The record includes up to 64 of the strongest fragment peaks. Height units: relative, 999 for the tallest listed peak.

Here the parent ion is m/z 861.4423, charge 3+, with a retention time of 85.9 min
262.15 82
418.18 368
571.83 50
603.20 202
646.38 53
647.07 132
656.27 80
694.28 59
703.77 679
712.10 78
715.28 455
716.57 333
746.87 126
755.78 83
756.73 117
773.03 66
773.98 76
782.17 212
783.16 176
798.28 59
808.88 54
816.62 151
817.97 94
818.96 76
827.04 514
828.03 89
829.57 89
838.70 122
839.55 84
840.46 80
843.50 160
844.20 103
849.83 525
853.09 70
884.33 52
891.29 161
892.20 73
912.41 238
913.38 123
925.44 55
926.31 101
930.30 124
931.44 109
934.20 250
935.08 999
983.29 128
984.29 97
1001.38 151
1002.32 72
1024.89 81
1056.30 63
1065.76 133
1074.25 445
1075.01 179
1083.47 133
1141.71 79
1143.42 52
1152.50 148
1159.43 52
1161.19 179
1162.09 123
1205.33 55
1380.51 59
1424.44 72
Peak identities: 262.15: y2 +SR | 418.18: y4 +GV | 715.28: y7 +PTV | 816.62: y8 +T | 930.30: y9 +N | 1001.38: y10 +A | 1159.43: y12 +SA | 1141.71: y24++ | 891.29: b7 | 1152.50: b10 +SSS | 656.27: b12++ +AS | 755.78: b14++ +LS | 827.04: b16++ +AA | 1083.47: b21++ | 1161.19: b23++ +GV | 798.28: y8-H2O | 912.41: y9-H2O | 746.87: b14-H2O++ | 817.97: b16-H2O++ | 925.44: b18-H2O++ | 1074.25: b21-H2O++ | 983.29: b19++ or y10-H2O | 892.20: b7 isotope | 913.38: y9-H2O isotope | 1002.32: y10 isotope
Best hit: [TMT6plex]-AESSSSISSSASLSAANTPTVGVSR, 90%
Modified residues: a TMT 6/10/11-plex tag on the N-terminus
Elemental formula: C102[13C]4H181N30[15N]O43
Calculated monoisotopic mass: 2581.3034 Da
Precursor error: +0.6 ppm
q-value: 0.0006
Order taken from the database: E2-I7, A11-S12, P19-V21, G22-V23, S24-R25

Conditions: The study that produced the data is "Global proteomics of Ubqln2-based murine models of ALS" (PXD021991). Species in the dataset: Homo sapiens and Mus musculus. The study asks how loss or mutation of the proteasome shuttle UBQLN2, linked to familial ALS/FTD, changes the proteome of mouse neural tissue. This dataset is one TMT10-plex of hippocampus from Ubqln2 knockout and wild-type littermate male mice. It was split into 12 high-pH reversed-phase fractions, each analysed by SPS-MS3. Sample details: material: hippocampus; tmt channels: Ubqln2 knockout and wild type littermates mixed; method: TMT10-plex SPS-MS3, Orbitrap Fusion; fraction: 11. Digested with trypsin. The fragments were produced by CID. Fragment m/z values are accurate only to about 0.5.